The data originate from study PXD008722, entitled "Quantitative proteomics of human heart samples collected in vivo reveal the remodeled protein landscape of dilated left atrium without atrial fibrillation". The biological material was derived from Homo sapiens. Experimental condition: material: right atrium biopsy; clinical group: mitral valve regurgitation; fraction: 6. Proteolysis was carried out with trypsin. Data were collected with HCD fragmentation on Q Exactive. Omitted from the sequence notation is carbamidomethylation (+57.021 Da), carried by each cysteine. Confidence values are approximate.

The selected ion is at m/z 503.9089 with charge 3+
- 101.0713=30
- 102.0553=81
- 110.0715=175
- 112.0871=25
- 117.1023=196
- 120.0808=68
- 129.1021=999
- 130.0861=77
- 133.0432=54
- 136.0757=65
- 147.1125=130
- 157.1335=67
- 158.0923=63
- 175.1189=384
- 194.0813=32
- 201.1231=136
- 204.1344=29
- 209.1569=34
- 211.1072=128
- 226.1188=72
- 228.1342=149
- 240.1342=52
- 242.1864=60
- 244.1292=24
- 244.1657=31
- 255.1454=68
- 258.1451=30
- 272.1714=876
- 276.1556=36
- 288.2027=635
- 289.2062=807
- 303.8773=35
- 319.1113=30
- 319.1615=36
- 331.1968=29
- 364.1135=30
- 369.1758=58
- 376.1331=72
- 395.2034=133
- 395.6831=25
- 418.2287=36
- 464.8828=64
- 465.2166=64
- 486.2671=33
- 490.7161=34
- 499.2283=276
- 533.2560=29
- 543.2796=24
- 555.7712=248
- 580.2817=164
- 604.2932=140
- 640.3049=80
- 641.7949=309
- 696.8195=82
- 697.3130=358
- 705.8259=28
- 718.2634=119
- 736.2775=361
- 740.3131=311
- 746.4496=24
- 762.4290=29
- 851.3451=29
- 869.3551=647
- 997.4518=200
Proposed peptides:
  VQGDIKECGQGYR, 99%
Formula: C62H100N20O22S
Calculated monoisotopic mass: 1508.7042 Da
Mass error: +0.5 ppm
Bond coverage: 9 of 12
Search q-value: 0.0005
Protein: Thrombospondin type-1 domain-containing protein 7A (THSD7A, Q9UPZ6)
Taxon: Homo sapiens
Peak labels:
- 101.0713=30 "immonium Q"
- 102.0553=81 "immonium E"
- 110.0715=175 "unassigned"
- 112.0871=25 "immonium R-NH3"
- 117.1023=196 "unassigned"
- 120.0808=68 "unassigned"
- 129.1021=999 "unassigned"
- 130.0861=77 "unassigned"
- 133.0432=54 "immonium C(cam)"
- 136.0757=65 "immonium Y"
- 147.1125=130 "unassigned"
- 157.1335=67 "unassigned"
- 158.0923=63 "y1-NH3"
- 175.1189=384 "y1"
- 194.0813=32 "unassigned"
- 201.1231=136 "unassigned"
- 204.1344=29 "unassigned"
- 209.1569=34 "unassigned"
- 211.1072=128 "b2-NH3"
- 226.1188=72 "unassigned"
- 228.1342=149 "b2"
- 240.1342=52 "unassigned"
- 242.1864=60 "unassigned"
- 244.1292=24 "unassigned"
- 244.1657=31 "unassigned"
- 255.1454=68 "unassigned"
- 258.1451=30 "unassigned"
- 272.1714=876 "unassigned"
- 276.1556=36 "unassigned"
- 288.2027=635 "unassigned"
- 289.2062=807 "unassigned"
- 303.8773=35 "unassigned"
- 319.1113=30 "unassigned"
- 319.1615=36 "unassigned"
- 331.1968=29 "unassigned"
- 364.1135=30 "unassigned"
- 369.1758=58 "unassigned"
- 376.1331=72 "unassigned"
- 395.2034=133 "y3"
- 395.6831=25 "unassigned"
- 418.2287=36 "unassigned"
- 464.8828=64 "unassigned"
- 465.2166=64 "unassigned"
- 486.2671=33 "unassigned"
- 490.7161=34 "y8-NH3++"
- 499.2283=276 "y8++"
- 533.2560=29 "unassigned"
- 543.2796=24 "unassigned"
- 555.7712=248 "y9++"
- 580.2817=164 "y5"
- 604.2932=140 "unassigned"
- 640.3049=80 "unassigned"
- 641.7949=309 "y11++"
- 696.8195=82 "y12-H2O++"
- 697.3130=358 "y12-NH3++"
- 705.8259=28 "y12++"
- 718.2634=119 "unassigned"
- 736.2775=361 "unassigned"
- 740.3131=311 "y6"
- 746.4496=24 "unassigned"
- 762.4290=29 "unassigned"
- 851.3451=29 "y7-H2O"
- 869.3551=647 "y7"
- 997.4518=200 "y8"